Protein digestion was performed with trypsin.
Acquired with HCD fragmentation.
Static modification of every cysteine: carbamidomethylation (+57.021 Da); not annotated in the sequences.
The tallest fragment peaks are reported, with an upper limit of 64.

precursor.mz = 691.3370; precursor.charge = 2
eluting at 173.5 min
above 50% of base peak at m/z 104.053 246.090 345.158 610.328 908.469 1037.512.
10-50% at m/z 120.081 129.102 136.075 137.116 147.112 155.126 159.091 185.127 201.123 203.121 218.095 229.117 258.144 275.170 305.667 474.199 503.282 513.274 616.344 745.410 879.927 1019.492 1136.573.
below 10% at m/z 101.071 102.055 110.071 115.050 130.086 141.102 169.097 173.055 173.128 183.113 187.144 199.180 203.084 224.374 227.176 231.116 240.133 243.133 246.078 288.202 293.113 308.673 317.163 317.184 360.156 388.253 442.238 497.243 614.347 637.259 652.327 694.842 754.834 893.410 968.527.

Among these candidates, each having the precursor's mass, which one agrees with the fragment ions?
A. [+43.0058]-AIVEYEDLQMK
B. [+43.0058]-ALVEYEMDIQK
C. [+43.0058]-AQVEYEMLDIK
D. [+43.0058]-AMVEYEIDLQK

[+43.0058]-AMVEYEIDLQK, listed as D.

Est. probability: 0.99
What each peak is:
147.112: y1 +K
275.170: y2 +Q
388.253: y3 +L
503.282: y4 +D
745.410: y6 +EI
908.469: y7 +Y
1037.512: y8 +E
1136.573: y9 +V
115.050: b1 +[+43.0058]-A
246.090: b2 +M
345.158: b3 +V
474.199: b4 +E
637.259: b5 +Y
129.102: y1-H2O
130.086: y1-NH3
258.144: y2-NH3
1019.492: y8-H2O
218.095: a2
317.163: a3
201.123: internal-VE-CO
203.121: internal-MV-CO
229.117: internal-VE
231.116: internal-MV
243.133: internal-EI
293.113: internal-EY
360.156: internal-MVE
101.071: imm. Q
102.055: imm. E
104.053: imm. M
136.075: imm. Y